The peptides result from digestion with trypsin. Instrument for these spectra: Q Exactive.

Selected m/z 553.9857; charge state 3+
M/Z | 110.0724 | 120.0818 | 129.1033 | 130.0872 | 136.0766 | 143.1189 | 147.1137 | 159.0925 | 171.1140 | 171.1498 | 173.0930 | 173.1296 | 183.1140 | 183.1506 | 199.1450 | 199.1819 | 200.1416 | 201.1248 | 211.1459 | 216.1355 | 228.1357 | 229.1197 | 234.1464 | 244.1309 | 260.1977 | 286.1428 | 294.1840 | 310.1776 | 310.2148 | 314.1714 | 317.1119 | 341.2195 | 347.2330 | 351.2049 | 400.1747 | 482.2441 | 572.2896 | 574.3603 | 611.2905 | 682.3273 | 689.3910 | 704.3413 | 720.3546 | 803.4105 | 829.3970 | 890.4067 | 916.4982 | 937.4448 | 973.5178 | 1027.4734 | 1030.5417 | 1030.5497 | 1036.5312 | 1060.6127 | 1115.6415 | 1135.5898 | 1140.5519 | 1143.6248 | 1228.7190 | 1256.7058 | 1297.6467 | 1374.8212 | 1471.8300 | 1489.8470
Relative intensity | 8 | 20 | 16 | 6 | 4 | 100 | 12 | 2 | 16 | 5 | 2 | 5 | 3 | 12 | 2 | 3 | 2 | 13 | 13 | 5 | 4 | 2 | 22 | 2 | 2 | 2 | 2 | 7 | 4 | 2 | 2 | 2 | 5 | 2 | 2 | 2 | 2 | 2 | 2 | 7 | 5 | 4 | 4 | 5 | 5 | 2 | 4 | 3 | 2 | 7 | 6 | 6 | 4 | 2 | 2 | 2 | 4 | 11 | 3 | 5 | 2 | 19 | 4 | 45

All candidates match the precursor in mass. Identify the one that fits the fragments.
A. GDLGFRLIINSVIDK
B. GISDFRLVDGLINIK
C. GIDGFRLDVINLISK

(C)

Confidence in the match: almost certain, 99%
Identified fragments: 143.12 is a2; 1489.85 is y13; 234.15 is y2; 120.08 is Imm-F; 1374.82 is y12; 171.11 is b2; 129.10 is y1-H2O; 201.12 is int. IS; 147.11 is y1; 130.09 is y1-NH3; 173.13 is int. IS-CO; 347.23 is y3; 216.14 is y2-H2O; 228.14 is int. IN; 1471.83 is y13-H2O; 183.11 is int. IS-H2O; 574.36 is y5; 341.22 is int. INL; 200.14 is int. IN-CO; 286.14 is b3; 229.12 is int. ID; 973.52 is b9